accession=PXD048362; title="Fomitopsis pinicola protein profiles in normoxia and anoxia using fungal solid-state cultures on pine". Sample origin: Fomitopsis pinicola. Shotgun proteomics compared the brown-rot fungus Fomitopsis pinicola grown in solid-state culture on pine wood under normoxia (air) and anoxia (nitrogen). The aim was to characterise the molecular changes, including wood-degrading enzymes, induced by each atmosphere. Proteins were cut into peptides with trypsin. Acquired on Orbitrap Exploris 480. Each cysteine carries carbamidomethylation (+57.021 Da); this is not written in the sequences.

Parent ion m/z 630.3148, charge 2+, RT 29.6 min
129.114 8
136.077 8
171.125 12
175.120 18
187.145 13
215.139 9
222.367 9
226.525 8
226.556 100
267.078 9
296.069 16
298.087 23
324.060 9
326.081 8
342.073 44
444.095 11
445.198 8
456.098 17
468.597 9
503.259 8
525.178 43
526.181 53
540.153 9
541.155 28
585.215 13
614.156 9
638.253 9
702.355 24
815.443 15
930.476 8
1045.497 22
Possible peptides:
1. LTDDLAQQAER (99%)
Mods: none | Chemical formula: C51H86N16O21 | Error: -0.2 ppm | Precursor neutral mass: 1258.615 Da | Order not fixed by the main ion series: L1-T2, A6-Q7, Q8-E10
Peak annotations:
129.114 8 imm R
136.077 8 none
171.125 12 none
175.120 18 y1+
187.145 13 a2+
215.139 9 b2+
222.367 9 none
226.525 8 none
226.556 100 none
267.078 9 none
296.069 16 none
298.087 23 none
324.060 9 none
326.081 8 none
342.073 44 none
444.095 11 none
445.198 8 b4+
456.098 17 none
468.597 9 none
503.259 8 y4+
525.178 43 none
526.181 53 none
540.153 9 none
541.155 28 none
585.215 13 none
614.156 9 none
638.253 9 none
702.355 24 y6+
815.443 15 y7+
930.476 8 y8+
1045.497 22 y9+